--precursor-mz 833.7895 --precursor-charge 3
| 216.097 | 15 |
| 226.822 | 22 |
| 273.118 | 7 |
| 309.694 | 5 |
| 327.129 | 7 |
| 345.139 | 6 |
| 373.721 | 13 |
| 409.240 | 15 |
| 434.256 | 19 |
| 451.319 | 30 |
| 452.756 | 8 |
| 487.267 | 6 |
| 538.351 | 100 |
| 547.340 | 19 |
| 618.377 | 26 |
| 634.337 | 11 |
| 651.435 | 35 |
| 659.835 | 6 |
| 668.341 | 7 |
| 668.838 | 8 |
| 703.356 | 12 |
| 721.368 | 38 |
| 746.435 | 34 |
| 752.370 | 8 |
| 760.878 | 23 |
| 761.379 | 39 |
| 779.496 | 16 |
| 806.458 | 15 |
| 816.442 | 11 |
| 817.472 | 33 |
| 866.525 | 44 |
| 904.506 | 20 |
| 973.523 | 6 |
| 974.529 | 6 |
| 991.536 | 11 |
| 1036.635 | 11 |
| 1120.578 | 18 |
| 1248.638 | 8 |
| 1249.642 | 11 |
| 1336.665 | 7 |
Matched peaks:
216.097 → internal QS
273.118 → internal SQG
327.129 → internal SEQ-H2O
345.139 → internal SEQ
434.256 → b1
451.319 → y1
538.351 → y2
547.340 → b2
618.377 → b3
651.435 → y3
746.435 → b4
779.496 → y4
817.472 → b5
866.525 → y5
904.506 → b6
973.523 → b7-H2O
974.529 → b7-H2O isotope
991.536 → b7
1036.635 → y7
1120.578 → b8
1248.638 → b9
1249.642 → b9 isotope
Top hit: [TMTpro]-EIAQASSEQSQGISQISK[TMTpro]
Confidence: 99%
Modified residues: a TMTpro tag on the N-terminus and a TMTpro tag on K18 | Monoisotopic mass: 2498.3473 Da | Bond coverage: 15 of 17 | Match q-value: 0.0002 | Species: Bdellovibrio bacteriovorus | Neutral mass: 2498.347 Da

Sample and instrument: Sample species: Bdellovibrio bacteriovorus HD100. Sample details: strain: HD100 and K-12 MG1655; material: cell pellet; genotype: wild type; medium: Ca/HEPES buffer. Proteins were subjected to digestion with trypsin. MS/MS acquired on Orbitrap Fusion Lumos.